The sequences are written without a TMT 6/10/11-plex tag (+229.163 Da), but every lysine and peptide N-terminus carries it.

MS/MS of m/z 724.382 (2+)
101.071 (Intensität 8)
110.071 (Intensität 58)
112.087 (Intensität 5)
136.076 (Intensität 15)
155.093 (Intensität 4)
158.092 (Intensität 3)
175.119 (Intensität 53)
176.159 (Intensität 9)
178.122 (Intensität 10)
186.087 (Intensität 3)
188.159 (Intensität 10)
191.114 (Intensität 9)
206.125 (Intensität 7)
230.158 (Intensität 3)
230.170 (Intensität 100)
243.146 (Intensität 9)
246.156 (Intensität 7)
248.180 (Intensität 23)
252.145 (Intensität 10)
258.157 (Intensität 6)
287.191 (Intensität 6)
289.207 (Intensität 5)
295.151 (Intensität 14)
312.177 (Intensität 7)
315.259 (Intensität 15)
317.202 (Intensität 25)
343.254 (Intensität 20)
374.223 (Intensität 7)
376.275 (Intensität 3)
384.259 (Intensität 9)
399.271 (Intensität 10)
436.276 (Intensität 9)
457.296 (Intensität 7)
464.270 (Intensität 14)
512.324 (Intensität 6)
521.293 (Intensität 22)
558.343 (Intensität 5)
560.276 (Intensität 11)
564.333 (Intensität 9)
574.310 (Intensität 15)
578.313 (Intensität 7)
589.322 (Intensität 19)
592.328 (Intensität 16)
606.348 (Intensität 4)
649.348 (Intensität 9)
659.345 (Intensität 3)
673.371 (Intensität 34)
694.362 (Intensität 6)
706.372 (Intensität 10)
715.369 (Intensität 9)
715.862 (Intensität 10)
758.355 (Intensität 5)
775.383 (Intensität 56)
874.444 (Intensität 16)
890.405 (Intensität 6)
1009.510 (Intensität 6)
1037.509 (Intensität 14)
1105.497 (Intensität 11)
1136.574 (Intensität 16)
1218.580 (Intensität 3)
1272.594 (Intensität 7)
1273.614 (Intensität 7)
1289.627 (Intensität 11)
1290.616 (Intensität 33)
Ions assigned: 175.119 -> y1 +R, 312.177 -> y2 +H, 574.310 -> y4 +YV, 775.383 -> y6 +SN, 890.405 -> y7 +N(deam), 1105.497 -> y9 +NT, 343.254 -> b1 +I, 457.296 -> b2 +N, 558.343 -> b3 +T, 673.371 -> b4 +N(deam), 874.444 -> b6 +SN, 1037.509 -> b7 +Y, 1136.574 -> b8 +V, 158.092 -> y1-NH3, 295.151 -> y2-NH3, 758.355 -> y6-NH3, 315.259 -> a1, 1009.510 -> a7, 715.369 -> precursor-H2O²⁺, 715.862 -> precursor-NH3²⁺, 110.071 -> H immonium, 112.087 -> R-NH3 immonium, 136.076 -> Y immonium, 230.170 -> whole tag
Ranked matches: {"INTN(deam)SNYVHR": "99%"}
Modifications: deamidation on N4
Cleavages seen: 8 of 9
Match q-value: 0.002
Residues the ladder does not order: S5-N6

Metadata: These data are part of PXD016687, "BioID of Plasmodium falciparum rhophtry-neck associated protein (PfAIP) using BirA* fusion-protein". This sample is of Plasmodium falciparum origin. Sample conditions: material: schizont-infected erythrocytes; genotype: PfAIP-2xFKBP-GFP with mCherry-FRB-BirA* ligase; extract: streptavidin enrichment of biotinylated proteins; method: TMT labelling, nanoLC-MS/MS Q Exactive Plus, positive DDA; mixed samples: rapalog-treated and untreated. Protease: trypsin.